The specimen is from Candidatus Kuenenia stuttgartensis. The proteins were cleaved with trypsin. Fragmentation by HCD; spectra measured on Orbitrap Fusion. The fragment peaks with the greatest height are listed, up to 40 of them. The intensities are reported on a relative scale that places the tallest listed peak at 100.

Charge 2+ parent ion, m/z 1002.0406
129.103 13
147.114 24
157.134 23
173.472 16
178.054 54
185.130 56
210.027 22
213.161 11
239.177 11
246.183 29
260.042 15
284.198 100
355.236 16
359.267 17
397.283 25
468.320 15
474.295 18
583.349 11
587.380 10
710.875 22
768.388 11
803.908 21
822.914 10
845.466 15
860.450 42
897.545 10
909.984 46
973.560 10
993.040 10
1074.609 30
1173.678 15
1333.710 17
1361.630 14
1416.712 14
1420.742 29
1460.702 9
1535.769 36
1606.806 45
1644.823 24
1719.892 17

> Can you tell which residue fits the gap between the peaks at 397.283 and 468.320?
Between the peaks lies a gap of 71.037, matching alanine (A), for which the residue mass is 71.037.

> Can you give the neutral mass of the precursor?
2002.067 Da, found by subtracting 1.00728 from the m/z and multiplying the difference by 2.

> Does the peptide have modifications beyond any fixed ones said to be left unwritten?
Yes, modified as follows: carbamidomethylation on C8.

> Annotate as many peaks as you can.
y1 +K (147.11), y2 +V (246.18), y3 +I (359.27), y4 +D (474.30), y5 +I (587.38), y7 +EE (845.47), y8 +K (973.56), y9 +T (1074.61), y10 +V (1173.68), y11 +C[Carbamidomethyl] (1333.71), y12 +S (1420.74), y12++ (710.88), y13 +D (1535.77), y13++ (768.39), y14 +A (1606.81), y14++ (803.91), y15 +L (1719.89), y15++ (860.45), y16++ +V (909.98), b2 +AI (185.13), b3 +V (284.20), b4 +L (397.28), b5 +A (468.32), b6 +D (583.35), b13 (1416.71), b15 +ID (1644.82), b15++ (822.91), y1-H2O (129.10), a2 (157.13), precursor-H2O++ (993.04), int IV (213.16)

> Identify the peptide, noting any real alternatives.
AIVLADSC[Carbamidomethyl]VTKEEIDIVK
Estimated confidence: 99%

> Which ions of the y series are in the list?
y1, y2, y3, y4, y5, y7, y8, y9, y10, y11, y12, y13, y14, y15 and y16.